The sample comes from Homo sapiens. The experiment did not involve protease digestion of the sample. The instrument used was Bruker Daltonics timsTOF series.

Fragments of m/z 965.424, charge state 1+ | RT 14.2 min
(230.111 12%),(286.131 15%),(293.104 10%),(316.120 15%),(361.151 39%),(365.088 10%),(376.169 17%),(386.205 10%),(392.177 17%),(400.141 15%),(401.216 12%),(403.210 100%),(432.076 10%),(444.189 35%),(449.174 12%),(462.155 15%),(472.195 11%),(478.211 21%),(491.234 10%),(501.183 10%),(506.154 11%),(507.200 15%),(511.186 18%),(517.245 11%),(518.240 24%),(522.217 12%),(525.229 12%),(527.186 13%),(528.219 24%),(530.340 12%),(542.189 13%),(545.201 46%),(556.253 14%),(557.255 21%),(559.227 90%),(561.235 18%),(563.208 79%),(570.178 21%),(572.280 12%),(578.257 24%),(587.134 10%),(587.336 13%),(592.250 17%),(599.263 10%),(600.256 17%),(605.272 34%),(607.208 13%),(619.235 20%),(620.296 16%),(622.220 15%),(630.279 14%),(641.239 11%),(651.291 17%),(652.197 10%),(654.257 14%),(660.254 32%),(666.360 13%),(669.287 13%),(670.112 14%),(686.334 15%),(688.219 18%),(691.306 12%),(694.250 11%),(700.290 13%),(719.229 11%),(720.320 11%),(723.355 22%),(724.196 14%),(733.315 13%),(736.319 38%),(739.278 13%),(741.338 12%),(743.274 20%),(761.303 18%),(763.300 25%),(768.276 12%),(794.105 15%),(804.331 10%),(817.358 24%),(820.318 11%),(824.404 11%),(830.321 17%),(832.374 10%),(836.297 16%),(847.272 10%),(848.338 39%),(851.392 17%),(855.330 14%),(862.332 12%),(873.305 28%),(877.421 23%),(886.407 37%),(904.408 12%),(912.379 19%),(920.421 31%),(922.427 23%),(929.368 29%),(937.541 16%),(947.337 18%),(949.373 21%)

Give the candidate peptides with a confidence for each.
- TQMSDPTSV (99%)

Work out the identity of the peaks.
230.11 -> b2 | 361.15 -> b3 | 403.21 -> y4 | 462.16 -> int(QMSD) | 518.24 -> y5 | 545.20 -> b5-H2O | 563.21 -> b5 | 605.27 -> y6 | 660.25 -> b6 | 733.32 -> a7 | 736.32 -> y7 | 761.30 -> b7 | 830.32 -> b8-H2O | 848.34 -> b8

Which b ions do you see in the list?
b2, b3, b5, b6, b7 and b8.